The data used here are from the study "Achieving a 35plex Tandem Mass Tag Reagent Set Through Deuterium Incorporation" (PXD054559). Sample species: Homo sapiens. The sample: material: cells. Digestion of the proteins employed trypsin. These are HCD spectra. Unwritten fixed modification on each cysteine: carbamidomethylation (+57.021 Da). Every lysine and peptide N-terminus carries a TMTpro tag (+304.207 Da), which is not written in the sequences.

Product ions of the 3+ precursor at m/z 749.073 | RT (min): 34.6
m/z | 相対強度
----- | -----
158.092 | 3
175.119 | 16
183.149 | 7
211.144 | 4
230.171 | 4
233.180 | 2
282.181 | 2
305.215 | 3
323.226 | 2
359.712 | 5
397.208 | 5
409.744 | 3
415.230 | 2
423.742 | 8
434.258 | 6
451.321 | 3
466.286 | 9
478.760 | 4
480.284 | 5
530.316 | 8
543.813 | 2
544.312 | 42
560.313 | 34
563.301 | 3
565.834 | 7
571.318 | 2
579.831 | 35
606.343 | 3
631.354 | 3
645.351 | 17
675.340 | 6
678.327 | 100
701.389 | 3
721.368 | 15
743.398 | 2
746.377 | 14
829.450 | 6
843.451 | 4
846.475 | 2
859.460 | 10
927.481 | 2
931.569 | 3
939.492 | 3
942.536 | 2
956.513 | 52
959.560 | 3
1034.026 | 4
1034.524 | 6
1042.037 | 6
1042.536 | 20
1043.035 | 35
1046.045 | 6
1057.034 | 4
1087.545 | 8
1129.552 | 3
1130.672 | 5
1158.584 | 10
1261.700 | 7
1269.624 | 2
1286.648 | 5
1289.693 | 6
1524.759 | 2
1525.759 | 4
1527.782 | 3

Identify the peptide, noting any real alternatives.
RQEQIQAMPLADSQAVR
Match probability: 99%

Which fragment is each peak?
ion	m/z
y1	175.12
y5	560.31
y6	675.34
y7	746.38
y8	859.46
y9	956.51
y9 2+	478.76
y10	1087.55
y11	1158.58
y12	1286.65
y14	1527.78
b3 2+	359.71
b4	846.48
b4 2+	423.74
b5	959.56
b5 2+	480.28
b6 2+	544.31
b7 2+	579.83
b8	1289.69
b8 2+	645.35
b12 2+	843.45
y1-NH3	158.09
y9-NH3	939.49
y12-NH3	1269.62
b3-NH3	701.39
b4-NH3	829.45
b4-NH3 2+	415.23
b5-NH3	942.54
b7-NH3 2+	571.32
a5	931.57
a8	1261.70
prec-NH3 3+	743.40
int PL-CO	183.15
int PL	211.14
int PLA	282.18
int PLAD	397.21
cleaved tag	305.22

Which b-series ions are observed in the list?
b3, b4, b5, b6, b7, b8 and b12.

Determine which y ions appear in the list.
y1, y5, y6, y7, y8, y9, y10, y11, y12 and y14.

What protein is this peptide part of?
Plectin (PLEC, Q15149), residues 1366 to 1382.

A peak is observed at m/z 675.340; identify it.
The signal at m/z 675.340 corresponds to y6, namely the last 6 residues (DSQAVR), charge 1+.